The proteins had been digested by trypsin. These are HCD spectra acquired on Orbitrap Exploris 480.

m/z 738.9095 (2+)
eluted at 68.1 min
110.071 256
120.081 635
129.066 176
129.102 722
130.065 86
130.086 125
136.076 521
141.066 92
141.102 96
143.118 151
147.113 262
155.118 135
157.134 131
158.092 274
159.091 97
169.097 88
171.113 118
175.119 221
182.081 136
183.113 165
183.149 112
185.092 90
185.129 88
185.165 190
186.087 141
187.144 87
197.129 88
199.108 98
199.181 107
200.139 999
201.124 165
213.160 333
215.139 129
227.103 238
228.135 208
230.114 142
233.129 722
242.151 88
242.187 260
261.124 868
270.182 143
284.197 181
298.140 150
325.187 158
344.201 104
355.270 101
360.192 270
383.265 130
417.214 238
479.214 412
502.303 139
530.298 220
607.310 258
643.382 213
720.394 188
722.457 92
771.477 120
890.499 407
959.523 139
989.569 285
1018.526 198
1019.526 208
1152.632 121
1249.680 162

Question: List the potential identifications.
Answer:
#1 NLPYVGILKPEAY (99%)

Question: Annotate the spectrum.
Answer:
* 136.076 = Imm-Y
* 182.081 = y1
* 200.139 = a2
* 228.135 = b2
* 270.182 = VGI internal
* 284.197 = GIL internal
* 298.140 = PEA internal
* 325.187 = b3
* 355.270 = ILK internal
* 360.192 = PYV internal
* 383.265 = VGIL internal
* 417.214 = PYVG internal
* 479.214 = y4
* 530.298 = PYVGI internal
* 607.310 = y5
* 643.382 = PYVGIL internal
* 720.394 = y6
* 890.499 = y8
* 989.569 = y9
* 1152.632 = y10
* 1249.680 = y11

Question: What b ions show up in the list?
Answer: b2 and b3.

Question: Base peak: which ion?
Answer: The ion at m/z 200.139 is a2, corresponding to the first 2 residues (NL), charge 1+, minus CO.